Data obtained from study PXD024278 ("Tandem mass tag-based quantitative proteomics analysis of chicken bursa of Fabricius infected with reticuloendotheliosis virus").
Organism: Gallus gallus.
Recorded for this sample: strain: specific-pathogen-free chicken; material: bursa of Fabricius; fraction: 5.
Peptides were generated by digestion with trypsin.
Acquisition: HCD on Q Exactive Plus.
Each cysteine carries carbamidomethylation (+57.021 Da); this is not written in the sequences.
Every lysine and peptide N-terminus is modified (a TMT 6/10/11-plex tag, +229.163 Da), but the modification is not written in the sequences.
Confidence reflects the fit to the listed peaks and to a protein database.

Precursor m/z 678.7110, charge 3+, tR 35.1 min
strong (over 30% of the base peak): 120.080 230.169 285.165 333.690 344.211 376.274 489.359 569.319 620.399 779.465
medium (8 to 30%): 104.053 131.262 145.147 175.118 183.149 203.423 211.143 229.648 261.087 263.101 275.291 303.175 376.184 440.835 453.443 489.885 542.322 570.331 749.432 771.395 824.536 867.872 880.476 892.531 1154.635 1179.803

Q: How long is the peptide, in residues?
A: 13 residues long.

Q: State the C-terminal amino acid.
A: The residue is lysine (K).

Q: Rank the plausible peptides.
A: NPQPLIFDMEMLK
Reliability: 0.99

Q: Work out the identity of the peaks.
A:
376.274  y1
489.359  y2
620.399  y3
749.432  y4
880.476  y5
344.211  b1
569.319  b3
779.465  b5
892.531  b6
1154.635  b8
183.149  internal PL-CO
211.143  internal PL
261.087  internal ME
263.101  internal FD
376.184  internal IFD
104.053  imm(M)
120.080  imm(F)
230.169  tag ion

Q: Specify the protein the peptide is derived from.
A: AH receptor-interacting protein (AIP, Q7T048), residues 141 to 153.

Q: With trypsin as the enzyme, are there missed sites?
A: No missed sites.

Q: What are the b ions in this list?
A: b1, b3, b5, b6 and b8.